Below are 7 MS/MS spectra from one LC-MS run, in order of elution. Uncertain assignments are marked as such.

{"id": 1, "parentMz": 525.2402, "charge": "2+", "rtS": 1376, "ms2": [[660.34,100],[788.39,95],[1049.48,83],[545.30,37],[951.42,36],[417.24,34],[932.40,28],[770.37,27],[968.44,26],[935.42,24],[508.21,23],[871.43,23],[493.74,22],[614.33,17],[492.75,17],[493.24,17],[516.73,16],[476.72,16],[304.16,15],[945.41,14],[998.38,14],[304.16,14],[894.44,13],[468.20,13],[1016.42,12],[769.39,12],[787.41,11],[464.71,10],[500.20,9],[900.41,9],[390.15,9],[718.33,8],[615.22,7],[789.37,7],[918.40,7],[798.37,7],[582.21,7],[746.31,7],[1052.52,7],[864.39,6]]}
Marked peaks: 304.16 is y2 +ER; 417.24 is y3 +L; 545.30 is y4 +Q; 660.34 is y5 +N(deam); 788.39 is y6 +Q; 935.42 is y7 +M(ox); 390.15 is b3 +NM(ox)Q; 746.31 is b6 +N(deam)QL; 770.37 is y6-H2O; 871.43 is y7-CH4SO; 918.40 is y7-NH3; 615.22 is b5-H2O; 516.73 is precursor-NH3 2+
Plausible peptides:
1) NM(ox)QN(deam)QLER - high
Chemical formula: C40H68N14O17S; Theoretical neutral mass: 1048.4608 Da; Error: +4.8 ppm; Protein match: Virion protein (A0A6M4B745); Neutral mass: 1048.466 Da; Order not shown by the fragments: E7-R8

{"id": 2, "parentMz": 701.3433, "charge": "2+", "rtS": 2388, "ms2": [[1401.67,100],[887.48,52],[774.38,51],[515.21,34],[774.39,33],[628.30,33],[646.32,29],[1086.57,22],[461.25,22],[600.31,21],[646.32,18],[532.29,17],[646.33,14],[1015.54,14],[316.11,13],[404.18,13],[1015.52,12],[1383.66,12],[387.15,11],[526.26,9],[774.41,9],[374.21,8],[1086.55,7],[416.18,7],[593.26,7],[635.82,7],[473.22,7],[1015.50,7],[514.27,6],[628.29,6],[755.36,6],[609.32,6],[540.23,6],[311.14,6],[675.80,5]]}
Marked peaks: 374.21 is y3 +AQR; 461.25 is y4 +S; 532.29 is y5 +A; 646.32 is y6 +N; 774.38 is y7 +Q; 887.48 is y8 +L; 1015.52 is y9 +Q; 1086.57 is y10 +A; 316.11 is b3 +N(deam)AE; 387.15 is b4 +A; 515.21 is b5 +Q; 628.30 is b6 +L; 514.27 is y5-H2O; 1401.67 is precursor
Plausible peptides:
1) N(deam)AEAQLQNASAQR - high
Chemical formula: C55H92N20O23; Theoretical neutral mass: 1400.6644 Da; Error: +5.4 ppm; Neutral mass: 1400.672 Da; Order not shown by the fragments: N1-E3, A11-R13

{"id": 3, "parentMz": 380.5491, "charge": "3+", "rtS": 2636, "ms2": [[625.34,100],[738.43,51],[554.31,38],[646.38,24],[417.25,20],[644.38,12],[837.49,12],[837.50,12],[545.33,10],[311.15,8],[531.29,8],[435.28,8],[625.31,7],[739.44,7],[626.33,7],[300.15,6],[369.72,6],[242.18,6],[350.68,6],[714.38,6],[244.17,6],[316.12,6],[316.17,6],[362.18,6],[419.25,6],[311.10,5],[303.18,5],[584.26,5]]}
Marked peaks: 417.25 is y3 +LER; 554.31 is y4 +H; 625.34 is y5 +A; 738.43 is y6 +I; 369.72 is y6 2+; 419.25 is y7 2+ +V
Plausible peptides:
1) TAEVIAHLER at M+1 - high
Chemical formula: C49H83N15O16; Theoretical neutral mass: 1137.6142 Da; Neutral mass: 1138.625 Da (M+1 peak); Order not shown by the fragments: T1-E3, L8-R10

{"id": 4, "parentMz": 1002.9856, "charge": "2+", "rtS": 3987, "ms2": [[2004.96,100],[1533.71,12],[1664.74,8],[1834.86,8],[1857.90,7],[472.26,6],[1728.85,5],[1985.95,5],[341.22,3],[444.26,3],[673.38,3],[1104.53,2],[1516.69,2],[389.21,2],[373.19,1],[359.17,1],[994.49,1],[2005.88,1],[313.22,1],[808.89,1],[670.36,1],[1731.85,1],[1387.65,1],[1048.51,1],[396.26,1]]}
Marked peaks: 389.21 is y3 +IQE; 673.38 is y5 +K(cam)V; 1104.53 is y9; 1533.71 is y13; 1664.74 is y14 +M; 1834.86 is y16 +GI; 341.22 is b4; 472.26 is b5 +M; 670.36 is b7 +PT; 808.89 is b15 2+; 1857.90 is b17 +IQ; 1516.69 is y13-NH3; 313.22 is a4; 444.26 is a5; 2004.96 is precursor
Plausible peptides:
1) AVGIMPTC(cam)AGC(cam)DVK(cam)VIQE - low
Neutral mass: 2003.957 Da

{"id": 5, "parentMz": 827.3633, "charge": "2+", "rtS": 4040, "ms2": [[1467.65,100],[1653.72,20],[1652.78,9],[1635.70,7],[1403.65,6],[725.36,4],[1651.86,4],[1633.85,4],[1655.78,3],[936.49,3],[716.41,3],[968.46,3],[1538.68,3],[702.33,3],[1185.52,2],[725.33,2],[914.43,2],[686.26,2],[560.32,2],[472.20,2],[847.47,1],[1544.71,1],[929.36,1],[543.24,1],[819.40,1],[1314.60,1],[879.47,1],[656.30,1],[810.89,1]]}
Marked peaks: 725.36 is y6; 968.46 is y8 +GW; 1185.52 is y10 +GC(cam); 1467.65 is y14; 1538.68 is y15 +A; 686.26 is b8; 929.36 is b10 +GW; 1403.65 is y14-CH4SO; 1653.72 is precursor
Plausible peptides:
1) DAPGGAGC(cam)GWGNM(ox)LFK - fairly high
Chemical formula: C71H104N20O22S2; Theoretical neutral mass: 1652.7075 Da; Error: +2.7 ppm; Neutral mass: 1652.712 Da; Termini: one end was not made by the enzyme; Order not shown by the fragments: P3-A6, G7-C8, G9-W10, G11-K16

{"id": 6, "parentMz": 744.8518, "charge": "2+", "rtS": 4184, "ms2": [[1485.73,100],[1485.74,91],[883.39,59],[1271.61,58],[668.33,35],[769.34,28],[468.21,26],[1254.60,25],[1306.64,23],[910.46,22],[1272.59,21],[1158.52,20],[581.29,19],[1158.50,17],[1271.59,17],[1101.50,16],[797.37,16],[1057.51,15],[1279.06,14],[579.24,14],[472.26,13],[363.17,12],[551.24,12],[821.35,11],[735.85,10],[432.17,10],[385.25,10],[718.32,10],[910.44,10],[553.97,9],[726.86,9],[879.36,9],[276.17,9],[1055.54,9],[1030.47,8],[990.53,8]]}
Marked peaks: 468.21 is y4; 581.29 is y5 +L; 668.33 is y6 +S; 797.37 is y7 +E; 910.46 is y8 +L; 1057.51 is y9 +F; 1272.59 is y11 +SQ; 432.17 is b4; 579.24 is b5 +F; 821.35 is b7 +LE; 363.17 is y3-H2O; 1254.60 is y11-H2O; 551.24 is a5; 735.85 is precursor-H2O 2+
Plausible peptides:
1) DTSQFLESLSM(ox)SK - high
Chemical formula: C62H101N15O25S; Theoretical neutral mass: 1487.6814 Da; Error: +5.1 ppm; Protein match: Baseplate (A0A6M4B767); Neutral mass: 1487.689 Da; Order not shown by the fragments: D1-T2, S3-Q4, S10-K13

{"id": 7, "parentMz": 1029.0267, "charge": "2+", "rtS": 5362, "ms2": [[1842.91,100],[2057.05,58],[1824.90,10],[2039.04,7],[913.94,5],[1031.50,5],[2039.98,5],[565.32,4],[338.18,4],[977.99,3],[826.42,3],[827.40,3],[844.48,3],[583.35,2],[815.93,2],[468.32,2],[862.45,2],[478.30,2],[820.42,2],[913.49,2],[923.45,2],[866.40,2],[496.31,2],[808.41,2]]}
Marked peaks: 338.18 is y2 +YR; 827.40 is y6; 1031.50 is y8 +GF; 1842.91 is y16; 496.31 is b5; 583.35 is b6 +S; 826.42 is b8 +DQ; 1824.90 is y16-H2O; 478.30 is b5-H2O; 565.32 is b6-H2O; 808.41 is b8-H2O; 468.32 is a5
Plausible peptides:
1) TIPLASDQSLGFDFNIYR - fairly high
Chemical formula: C94H141N23O29; Theoretical neutral mass: 2056.0266 Da; Error: +6.0 ppm; Neutral mass: 2056.039 Da; Termini: one end was not made by the enzyme; Order not shown by the fragments: T1-I2, P3-A5, D7-Q8, S9-L10, G11-F12, D13-I16, Y17-R18

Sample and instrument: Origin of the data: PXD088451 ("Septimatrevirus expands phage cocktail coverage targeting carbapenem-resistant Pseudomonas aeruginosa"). Proteins were subjected to digestion with trypsin. Measurements were performed with timsTOF HT as the instrument.